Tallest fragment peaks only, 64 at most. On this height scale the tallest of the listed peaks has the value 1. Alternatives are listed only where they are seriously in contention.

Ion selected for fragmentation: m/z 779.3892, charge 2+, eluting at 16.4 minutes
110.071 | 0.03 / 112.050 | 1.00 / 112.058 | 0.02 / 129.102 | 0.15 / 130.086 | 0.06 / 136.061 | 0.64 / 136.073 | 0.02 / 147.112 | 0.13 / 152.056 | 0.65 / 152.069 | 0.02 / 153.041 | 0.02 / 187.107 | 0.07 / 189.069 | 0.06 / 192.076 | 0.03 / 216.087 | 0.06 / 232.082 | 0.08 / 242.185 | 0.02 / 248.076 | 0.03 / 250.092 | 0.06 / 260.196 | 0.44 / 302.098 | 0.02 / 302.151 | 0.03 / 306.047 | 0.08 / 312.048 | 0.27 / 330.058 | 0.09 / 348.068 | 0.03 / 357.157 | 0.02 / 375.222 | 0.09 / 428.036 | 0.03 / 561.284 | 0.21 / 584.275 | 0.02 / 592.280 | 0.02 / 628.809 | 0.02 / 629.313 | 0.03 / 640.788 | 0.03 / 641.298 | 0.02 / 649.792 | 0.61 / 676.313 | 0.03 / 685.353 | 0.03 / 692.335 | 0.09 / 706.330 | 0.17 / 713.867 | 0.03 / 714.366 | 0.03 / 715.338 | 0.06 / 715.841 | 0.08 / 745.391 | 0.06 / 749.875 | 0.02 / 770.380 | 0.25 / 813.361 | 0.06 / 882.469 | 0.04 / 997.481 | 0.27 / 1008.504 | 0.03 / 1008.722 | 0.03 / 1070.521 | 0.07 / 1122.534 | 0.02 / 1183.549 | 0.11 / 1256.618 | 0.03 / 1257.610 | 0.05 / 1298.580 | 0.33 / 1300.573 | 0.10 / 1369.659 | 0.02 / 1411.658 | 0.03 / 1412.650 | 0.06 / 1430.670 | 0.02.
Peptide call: MGLSVTRHDGEDLK
Confidence: very strong, 98%
Share of listed intensity explained: 48% | Bonds covered: 10 of 13 | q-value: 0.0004 | Source protein: Protein-L-isoaspartate O-methyltransferase (CCNA_01378, A0A0H3C774) | Position in protein: 98-111 | Taxon: Caulobacter vibrioides | Measured neutral mass: 1556.764 Da
Marked peaks: imm(H) 110.071 | y1-H2O 129.102 | y1-NH3 130.086 | y1 147.112 | internal SV 187.107 | b2 189.069 | y2-H2O 242.185 | y2 260.196 | internal DGE 302.098 | b3 302.151 | y3 375.222 | y5 561.284 | b11++ 592.280 | y11++ 628.809 | b12-H2O++ 640.788 | b12++ 649.792 | y6 676.313 | y12++ 685.353 | b13++ 706.330 | y13++ 713.867 | y13++ iso1 714.366 | b7 745.391 | precursor-H2O++ 770.380 | y7 813.361 | b8 882.469 | b9 997.481 | y9 1070.521 | b11 1183.549 | y11 1256.618 | b12 1298.580 | b13 1411.658

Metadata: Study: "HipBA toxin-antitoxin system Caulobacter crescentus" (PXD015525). Source species: Caulobacter vibrioides NA1000. Sample details: strain: NA1000; material: cells; genotype: wild type; time: exponential phase; medium: PYE; extract: SCX fraction, IMAC phosphopeptide enrichment. Cleavage enzyme: trypsin. Acquired on Q Exactive with HCD.